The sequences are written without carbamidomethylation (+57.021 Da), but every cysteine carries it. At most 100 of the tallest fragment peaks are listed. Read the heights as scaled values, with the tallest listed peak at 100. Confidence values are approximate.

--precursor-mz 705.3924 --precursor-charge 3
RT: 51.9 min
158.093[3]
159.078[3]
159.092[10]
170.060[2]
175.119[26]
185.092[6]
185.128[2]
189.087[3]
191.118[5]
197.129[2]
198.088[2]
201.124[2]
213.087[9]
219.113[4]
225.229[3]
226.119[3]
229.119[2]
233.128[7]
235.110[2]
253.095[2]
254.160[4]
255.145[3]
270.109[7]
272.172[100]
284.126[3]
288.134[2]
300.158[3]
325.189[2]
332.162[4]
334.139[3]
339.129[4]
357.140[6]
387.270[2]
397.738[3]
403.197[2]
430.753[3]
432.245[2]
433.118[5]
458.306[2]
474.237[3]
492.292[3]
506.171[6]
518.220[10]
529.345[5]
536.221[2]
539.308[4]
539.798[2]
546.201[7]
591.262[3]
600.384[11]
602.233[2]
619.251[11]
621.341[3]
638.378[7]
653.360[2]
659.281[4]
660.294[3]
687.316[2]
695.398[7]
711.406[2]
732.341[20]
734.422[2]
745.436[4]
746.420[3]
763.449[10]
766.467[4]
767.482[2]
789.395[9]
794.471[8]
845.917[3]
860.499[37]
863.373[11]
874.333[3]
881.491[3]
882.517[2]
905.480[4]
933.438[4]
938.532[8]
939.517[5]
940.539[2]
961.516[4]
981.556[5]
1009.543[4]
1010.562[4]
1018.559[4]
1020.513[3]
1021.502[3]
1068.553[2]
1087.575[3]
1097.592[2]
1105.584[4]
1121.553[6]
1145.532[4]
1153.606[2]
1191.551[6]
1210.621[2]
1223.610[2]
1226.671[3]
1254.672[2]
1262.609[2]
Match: RPWVVGVSGASGTPYAAAVLR 99%
Modifications: none
Monoisotopic mass: 2113.1433 Da
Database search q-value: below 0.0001
Measured neutral mass: 2113.155 Da
Fragment assignments:
y1: 175.12
y3: 387.27
y4: 458.31
y5: 529.35
y6: 600.38
y7: 763.45
y8: 860.50
y8^2+: 430.75
y10: 1018.56
y11: 1105.58
b2: 254.16
b4: 539.31
b5: 638.38
b6: 695.40
b7: 794.47
b7^2+: 397.74
b8: 881.49
b9: 938.53
b10: 1009.54
b12: 1153.61
b13: 1254.67
y1-NH3: 158.09
y7-NH3: 746.42
y11-H2O: 1087.58
b5-NH3: 621.34
b8-H2O^2+: 432.25
b11-H2O^2+: 539.80
b19-NH3^2+: 905.48
b20-H2O^2+: 961.52
a7: 766.47
a10: 981.56
a13: 1226.67
internal PYA: 332.16
internal PYAA: 403.20
internal PYAAA: 474.24
immonium W: 159.09
Apparently also in the isolation window: WTTDGNLEFLGR, charge 2, m/z 704.85; its peaks: b2 288.13, y4 492.29, y6 734.42, y9 1020.51, y10 1121.55

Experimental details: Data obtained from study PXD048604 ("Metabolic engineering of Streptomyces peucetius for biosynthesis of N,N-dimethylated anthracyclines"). The sample is from Streptomyces peucetius subsp. caesius. Proteolytic enzyme: trypsin. Note that the data were acquired on Q Exactive HF with HCD fragmentation.